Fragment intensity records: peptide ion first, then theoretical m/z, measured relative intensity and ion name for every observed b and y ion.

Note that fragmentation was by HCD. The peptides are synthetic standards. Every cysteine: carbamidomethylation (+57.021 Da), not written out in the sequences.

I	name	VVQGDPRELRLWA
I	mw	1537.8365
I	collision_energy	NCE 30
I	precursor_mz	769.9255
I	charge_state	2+
m/z	Height [%]	assignment
499.2511	1.2	b5
520.8036	100.0	y8²⁺
575.8200	2.4	b10²⁺
658.4035	2.4	y5
725.4017	2.4	b12²⁺
881.4476	2.4	b8

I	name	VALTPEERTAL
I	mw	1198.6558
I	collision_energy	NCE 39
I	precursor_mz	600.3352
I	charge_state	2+
m/z	Height [%]	assignment
132.1019	2.0	y1
171.1128	43.0	b2
284.1969	13.0	b3
385.2445	4.0	b4
408.2165	25.0	y7²⁺
458.7404	2.0	y8²⁺
460.2878	7.0	y4
589.3304	26.0	y5
718.3730	16.0	y6
815.4258	100.0	y7
916.4734	24.0	y8
1029.5575	13.0	y9
1100.5946	7.0	y10

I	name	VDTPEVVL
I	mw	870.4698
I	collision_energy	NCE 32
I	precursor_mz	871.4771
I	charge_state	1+
m/z	Height [%]	assignment
215.1026	28.3	b2
316.1503	38.4	b3
542.2457	100.0	b5
556.3341	52.5	y5
641.3141	79.8	b6
740.3825	14.1	b7